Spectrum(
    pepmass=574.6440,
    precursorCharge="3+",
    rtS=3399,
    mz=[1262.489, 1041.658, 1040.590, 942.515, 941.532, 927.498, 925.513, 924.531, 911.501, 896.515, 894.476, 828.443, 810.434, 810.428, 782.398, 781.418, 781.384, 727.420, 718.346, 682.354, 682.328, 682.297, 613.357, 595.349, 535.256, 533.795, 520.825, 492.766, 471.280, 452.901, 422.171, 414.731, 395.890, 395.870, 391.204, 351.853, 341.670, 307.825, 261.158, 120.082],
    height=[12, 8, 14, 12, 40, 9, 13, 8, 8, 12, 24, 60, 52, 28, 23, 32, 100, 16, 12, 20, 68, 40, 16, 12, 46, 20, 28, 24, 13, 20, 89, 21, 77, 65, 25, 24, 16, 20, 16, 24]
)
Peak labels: y3 +C[Carbamidomethyl]DK (422.17), y4 +I (535.26), y5 +F (682.33), y5++ (341.67), y6 +V (781.38), y6++ (391.20), y7 +L (894.48), b5 (613.36), b7 +NT (828.44), b7++ (414.73), b8 +L (941.53), b9 +V (1040.59), b5-H2O (595.35), b7-H2O (810.43), imm F (120.08)
Proposed sequence: KIEEINTLVFIC[Carbamidomethyl]DK
Posterior probability: 0.90
Other candidates: none in contention
Molecular formula: C77H128N18O24S | Mass error: +1.9 ppm | Share of listed intensity explained: 52% | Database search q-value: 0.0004 | Order not shown by the fragments: K1-I5, N6-T7, C12-K14

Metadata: Proteins were subjected to digestion with trypsin.